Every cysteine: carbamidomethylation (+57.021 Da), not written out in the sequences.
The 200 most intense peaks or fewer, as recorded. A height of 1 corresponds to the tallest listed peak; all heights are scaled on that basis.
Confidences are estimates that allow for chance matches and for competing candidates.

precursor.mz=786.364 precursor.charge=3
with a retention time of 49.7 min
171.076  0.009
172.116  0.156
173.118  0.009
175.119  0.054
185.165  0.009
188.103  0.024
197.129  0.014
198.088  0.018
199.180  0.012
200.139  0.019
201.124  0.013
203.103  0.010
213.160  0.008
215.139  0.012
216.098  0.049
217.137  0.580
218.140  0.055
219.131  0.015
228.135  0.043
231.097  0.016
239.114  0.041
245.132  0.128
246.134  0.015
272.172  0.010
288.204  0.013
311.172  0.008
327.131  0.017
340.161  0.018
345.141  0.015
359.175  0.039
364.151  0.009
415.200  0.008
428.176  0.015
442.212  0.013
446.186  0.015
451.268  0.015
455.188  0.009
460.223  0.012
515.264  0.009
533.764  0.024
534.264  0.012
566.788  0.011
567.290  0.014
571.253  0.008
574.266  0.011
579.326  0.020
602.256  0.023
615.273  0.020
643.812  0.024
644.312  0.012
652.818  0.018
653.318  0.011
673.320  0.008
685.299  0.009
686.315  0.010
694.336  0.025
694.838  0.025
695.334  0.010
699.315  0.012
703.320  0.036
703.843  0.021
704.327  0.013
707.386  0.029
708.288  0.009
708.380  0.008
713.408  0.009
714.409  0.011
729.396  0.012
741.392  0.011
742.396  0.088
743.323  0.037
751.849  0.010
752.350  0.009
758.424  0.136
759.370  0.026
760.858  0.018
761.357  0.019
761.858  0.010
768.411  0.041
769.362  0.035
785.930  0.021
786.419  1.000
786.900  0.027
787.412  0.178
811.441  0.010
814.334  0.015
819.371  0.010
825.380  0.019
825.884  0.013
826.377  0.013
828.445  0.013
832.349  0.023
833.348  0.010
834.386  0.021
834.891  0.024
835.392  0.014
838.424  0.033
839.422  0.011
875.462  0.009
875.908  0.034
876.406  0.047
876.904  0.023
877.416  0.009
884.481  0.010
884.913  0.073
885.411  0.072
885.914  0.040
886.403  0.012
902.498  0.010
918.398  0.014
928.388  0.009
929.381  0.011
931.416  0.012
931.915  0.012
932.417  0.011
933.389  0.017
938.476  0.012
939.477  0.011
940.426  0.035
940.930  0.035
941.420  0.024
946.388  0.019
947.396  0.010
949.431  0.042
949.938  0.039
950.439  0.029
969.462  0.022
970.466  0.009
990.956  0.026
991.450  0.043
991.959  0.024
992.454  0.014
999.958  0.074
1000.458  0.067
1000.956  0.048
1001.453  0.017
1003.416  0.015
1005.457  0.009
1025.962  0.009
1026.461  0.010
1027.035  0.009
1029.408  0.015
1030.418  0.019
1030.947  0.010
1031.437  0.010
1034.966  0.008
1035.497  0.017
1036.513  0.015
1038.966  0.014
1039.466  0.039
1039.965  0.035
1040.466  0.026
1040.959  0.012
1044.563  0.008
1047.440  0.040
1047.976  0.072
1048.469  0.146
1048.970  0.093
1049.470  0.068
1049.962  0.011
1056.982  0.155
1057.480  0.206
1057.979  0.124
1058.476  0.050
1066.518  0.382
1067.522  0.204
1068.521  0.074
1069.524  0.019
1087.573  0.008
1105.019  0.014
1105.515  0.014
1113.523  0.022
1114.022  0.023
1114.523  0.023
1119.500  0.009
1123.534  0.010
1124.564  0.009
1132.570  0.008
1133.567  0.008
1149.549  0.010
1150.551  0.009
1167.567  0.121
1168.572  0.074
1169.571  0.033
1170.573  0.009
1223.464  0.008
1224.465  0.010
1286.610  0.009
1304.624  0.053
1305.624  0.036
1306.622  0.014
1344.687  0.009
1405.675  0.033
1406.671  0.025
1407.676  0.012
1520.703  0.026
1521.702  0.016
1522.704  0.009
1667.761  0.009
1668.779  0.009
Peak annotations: 175.119 -> y1 | 288.204 -> y2 | 451.268 -> y3 | 579.326 -> y4 | 707.386 -> y5 | 838.424 -> y6 | 969.462 -> y7 | 1066.518 -> y8 | 533.764 -> y8++ | 1167.567 -> y9 | 1304.624 -> y10 | 652.818 -> y10++ | 1405.675 -> y11 | 1520.703 -> y12 | 760.858 -> y12++ | 1667.761 -> y13 | 834.386 -> y13++ | 884.913 -> y14++ | 949.431 -> y15++ | 999.958 -> y16++ | 1056.982 -> y17++ | 1113.523 -> y18++ | 245.132 -> b2 | 359.175 -> b3 | 460.223 -> b4 | 1149.549 -> y9-H2O | 1286.610 -> y10-H2O | 643.812 -> y10-H2O++ | 694.336 -> y11-H2O++ | 751.849 -> y12-H2O++ | 825.380 -> y13-H2O++ | 875.908 -> y14-H2O++ | 876.406 -> y14-NH3++ | 940.426 -> y15-H2O++ | 990.956 -> y16-H2O++ | 991.450 -> y16-NH3++ | 1047.976 -> y17-H2O++ | 1048.469 -> y17-NH3++ | 442.212 -> b4-H2O | 571.253 -> b5-H2O | 819.371 -> b7-H2O | 217.137 -> a2 | 188.103 -> internal NT-CO | 198.088 -> internal NT-H2O | 200.139 -> internal IN-CO | 203.103 -> internal TE-CO | 216.098 -> internal NT | 228.135 -> internal IN | 231.097 -> internal TE | 239.114 -> internal TH | 327.131 -> internal NTE-H2O | 340.161 -> internal THT | 345.141 -> internal NTE | 364.151 -> internal TFD | 446.186 -> internal NTET | 455.188 -> internal DTHT | 218.140 -> a2 M+1 | 246.134 -> b2 M+1 | 534.264 -> y8++ M+1 | 644.312 -> y10-H2O++ M+1 | 653.318 -> y10++ M+1 | 694.838 -> y11-H2O++ M+1 | 695.334 -> y11-H2O++ M+2 | 708.380 -> y5 M+1 | 752.350 -> y12-H2O++ M+1 | 761.357 -> y12++ M+1 | 761.858 -> y12++ M+2 | 825.884 -> y13-H2O++ M+1 | 826.377 -> y13-H2O++ M+2 | 834.891 -> y13++ M+1 | 835.392 -> y13++ M+2 | 839.422 -> y6 M+1 | 876.904 -> y14-NH3++ M+1 | 877.416 -> y14-NH3++ M+2 | 885.411 -> y14++ M+1 | 885.914 -> y14++ M+2 | 886.403 -> y14++ M+3 | 940.930 -> y15-H2O++ M+1 | 941.420 -> y15-H2O++ M+2 | 949.938 -> y15++ M+1 | 950.439 -> y15++ M+2 | 970.466 -> y7 M+1 | 991.959 -> y16-NH3++ M+1 | 992.454 -> y16-NH3++ M+2 | 1000.458 -> y16++ M+1 | 1000.956 -> y16++ M+2 | 1001.453 -> y16++ M+3 | 1048.970 -> y17-NH3++ M+1 | 1049.470 -> y17-NH3++ M+2 | 1049.962 -> y17-NH3++ M+3 | 1057.480 -> y17++ M+1 | 1057.979 -> y17++ M+2 | 1058.476 -> y17++ M+3 | 1067.522 -> y8 M+1 | 1068.521 -> y8 M+2 | 1069.524 -> y8 M+3 | 1114.022 -> y18++ M+1 | 1114.523 -> y18++ M+2 | 1150.551 -> y9-H2O M+1 | 1168.572 -> y9 M+1 | 1169.571 -> y9 M+2 | 1170.573 -> y9 M+3 | 1305.624 -> y10 M+1 | 1306.622 -> y10 M+2 | 1406.671 -> y11 M+1 | 1407.676 -> y11 M+2 | 1521.702 -> y12 M+1 | 1522.704 -> y12 M+2 | 1668.779 -> y13 M+1
Peptide call: MINTETFDTHTPMMQQYLR [very strong, 99%]
Mods: none
Elemental formula: C101H157N27O32S3
Matched intensity: 63%
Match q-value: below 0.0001
Measured neutral mass: 2356.070 Da
Residues whose order the peaks leave open: none

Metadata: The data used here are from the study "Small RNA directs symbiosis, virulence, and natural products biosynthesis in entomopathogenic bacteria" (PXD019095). The biological material was derived from Photorhabdus laumondii. Enzyme: trypsin. Spectrometer: Q Exactive.